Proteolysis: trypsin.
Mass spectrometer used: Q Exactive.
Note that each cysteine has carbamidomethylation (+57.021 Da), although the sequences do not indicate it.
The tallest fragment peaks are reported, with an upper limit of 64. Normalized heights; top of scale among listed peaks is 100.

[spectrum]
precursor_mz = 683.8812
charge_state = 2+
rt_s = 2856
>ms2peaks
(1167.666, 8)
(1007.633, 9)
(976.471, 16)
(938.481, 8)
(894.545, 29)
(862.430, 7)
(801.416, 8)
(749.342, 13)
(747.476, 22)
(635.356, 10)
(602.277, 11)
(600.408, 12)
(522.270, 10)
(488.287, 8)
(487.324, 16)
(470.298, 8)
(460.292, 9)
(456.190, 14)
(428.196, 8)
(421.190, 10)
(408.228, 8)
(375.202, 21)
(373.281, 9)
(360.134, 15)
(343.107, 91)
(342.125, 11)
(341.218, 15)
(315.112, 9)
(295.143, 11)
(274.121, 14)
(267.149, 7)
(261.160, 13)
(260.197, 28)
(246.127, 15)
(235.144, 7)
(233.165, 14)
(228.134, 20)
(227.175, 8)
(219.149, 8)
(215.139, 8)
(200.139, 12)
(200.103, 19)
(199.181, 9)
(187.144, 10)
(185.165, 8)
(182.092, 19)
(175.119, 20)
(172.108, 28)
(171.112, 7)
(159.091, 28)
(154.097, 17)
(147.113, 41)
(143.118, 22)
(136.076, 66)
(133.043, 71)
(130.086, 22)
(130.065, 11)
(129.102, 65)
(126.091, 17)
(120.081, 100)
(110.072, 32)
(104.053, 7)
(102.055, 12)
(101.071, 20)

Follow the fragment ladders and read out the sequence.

At charge 2+, a precursor m/z of 683.8812 gives a neutral mass of 1365.748 Da.

Stepping through the y ions from the C-terminus, beginning from water plus a proton (19.018):
y1 147.113: +128.095 = K
y2 260.197: +113.084 = L/I
y3 373.281: +113.084 = L/I
y4 487.324: +114.043 = N
y5 600.408: +113.084 = L/I
y6 747.476: +147.068 = F
y7 894.545: +147.069 = F
y8 1007.633: +113.088 = L/I
y9 1167.666: +160.033 = C(+57.02)
The whole peptide (MH+) lies 199.09 above the last y ion, matching a gap that may be A + Q (this step gives no order)

b ladder (N-terminus first), start = proton (1.007):
b2 200.103: +199.096 = a gap that may be A + Q (this step gives no order)
b3 360.134: +160.031 = C(+57.02)

Together the steps give [gap 199.096]CLFFLNLLK, with each open stretch written as its mass. Each L may be isoleucine.

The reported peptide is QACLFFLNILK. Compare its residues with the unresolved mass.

The gap of 199.096 is QA, calculated 199.096.
Whole peptide: calculated 1365.748 Da, measured 1365.748.

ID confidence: 0.99
Marked peaks: a1 at 101.071 | Imm-F at 120.081 | y1-H2O at 129.102 | y1-NH3 at 130.086 | Imm-C(cam) at 133.043 | y1 at 147.113 | a2 at 172.108 | b2-H2O at 182.092 | int. IL-CO at 199.181 | b2 at 200.103 | int. LN-CO at 200.139 | int. IL at 227.175 | int. LN at 228.134 | int. LF-CO at 233.165 | int. CL-CO at 246.127 | y2 at 260.197 | int. LF at 261.160 | int. FF-CO at 267.149 | int. CL at 274.121 | int. FF at 295.143 | int. LNI at 341.218 | b3-H2O at 342.125 | b3-NH3 at 343.107 | b3 at 360.134 | y3 at 373.281 | int. FLN at 375.202 | int. LFF at 408.228 | int. CLF at 421.190 | b4-NH3 at 456.190 | y4-NH3 at 470.298 | y4 at 487.324 | int. FLNI at 488.287 | int. FFLN at 522.270 | y5 at 600.408 | b5-H2O at 602.277 | y6 at 747.476 | b6-H2O at 749.342 | b7-H2O at 862.430 | y7 at 894.545 | b8-H2O at 976.471 | y8 at 1007.633 | y9 at 1167.666